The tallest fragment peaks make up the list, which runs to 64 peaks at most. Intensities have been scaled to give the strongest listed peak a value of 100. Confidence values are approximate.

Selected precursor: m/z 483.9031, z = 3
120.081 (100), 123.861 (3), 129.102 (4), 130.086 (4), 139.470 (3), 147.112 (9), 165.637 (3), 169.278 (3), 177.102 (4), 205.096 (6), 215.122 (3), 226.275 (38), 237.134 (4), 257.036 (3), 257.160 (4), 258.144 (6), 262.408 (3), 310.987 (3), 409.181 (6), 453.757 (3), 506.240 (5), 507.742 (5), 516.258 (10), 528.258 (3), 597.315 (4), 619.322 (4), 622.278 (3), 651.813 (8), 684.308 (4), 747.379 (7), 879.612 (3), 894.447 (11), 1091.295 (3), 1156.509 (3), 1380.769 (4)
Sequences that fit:
1. FGDVHFQLAC(cam)QK, very high, 99%
Mods: carbamidomethylation on C10 | Chemical formula: C65H96N18O18S | Explained intensity: 67% | Bonds covered: 8 of 11 | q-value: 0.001 | Source protein: B30.2/SPRY domain-containing protein (CHLRE_09g387801v5, A0A2K3DDV6) | Neutral mass: 1448.687 Da | Stretches of unproven order: D3-V4, A9-Q11
Fragment assignments:
120.081 100 immonium F
123.861 3 ?
129.102 4 y1-18
130.086 4 y1-17
139.470 3 ?
147.112 9 y1
165.637 3 ?
169.278 3 ?
177.102 4 a2
205.096 6 b2
215.122 3 ?
226.275 38 ?
237.134 4 internal VH
257.036 3 ?
257.160 4 y2-18
258.144 6 y2-17
262.408 3 ?
310.987 3 ?
409.181 6 internal GDVH
453.757 3 ?
506.240 5 y4
507.742 5 y8-17^2+
516.258 10 y8^2+
528.258 3 ?
597.315 4 ?
619.322 4 y5
622.278 3 ?
651.813 8 y11^2+
684.308 4 ?
747.379 7 y6
879.612 3 ?
894.447 11 y7
1091.295 3 ?
1156.509 3 ?
1380.769 4 ?

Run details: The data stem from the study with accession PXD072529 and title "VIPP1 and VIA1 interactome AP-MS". The study covers Synechocystis sp. PCC 6803 and Chlamydomonas reinhardtii. Sample conditions: extract: co-immunoprecipitation eluate, in-gel trypsin digest. Digestion protease: trypsin. The technique used to fragment the peptides was HCD.